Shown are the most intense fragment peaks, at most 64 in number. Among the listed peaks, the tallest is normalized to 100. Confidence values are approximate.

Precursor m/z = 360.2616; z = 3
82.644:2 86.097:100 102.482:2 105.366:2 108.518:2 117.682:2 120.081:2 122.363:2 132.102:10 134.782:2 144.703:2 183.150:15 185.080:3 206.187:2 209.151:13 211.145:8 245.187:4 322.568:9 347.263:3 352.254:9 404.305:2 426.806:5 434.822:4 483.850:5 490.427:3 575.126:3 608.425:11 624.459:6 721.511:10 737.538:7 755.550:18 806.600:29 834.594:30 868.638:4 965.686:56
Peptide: LPLLRKILL
Confidence in the match: high, 99%
Calculated mass: 1077.7638 Da
Error: -0.8 ppm
Bonds covered: 6 of 8
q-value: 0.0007
From protein: Inositol hexakisphosphate and diphosphoinositol-pentakisphosphate kinase 1 (PPIP5K1, Q6PFW1)
Position in protein: 792-800
Protein's organism: Homo sapiens
Order not fixed by the main ion series: L4-K6
Interpreted peaks: {"y1+": 132.10, "y2+": 245.19, "y6+": 755.55, "y7+": 868.64, "y7++": 434.82, "y8+": 965.69, "y8+++": 322.57, "b2+": 211.15, "b6+": 721.51, "b7+": 834.59, "b6-H2O++": 352.25, "a2+": 183.15, "a7+": 806.60, "int PLLRK": 608.43, "immonium L/I": 86.10}

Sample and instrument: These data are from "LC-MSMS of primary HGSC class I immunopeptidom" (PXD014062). Taxon: Homo sapiens. Data were acquired on peptides that had not been treated with a protease. Instrument used: Q Exactive HF.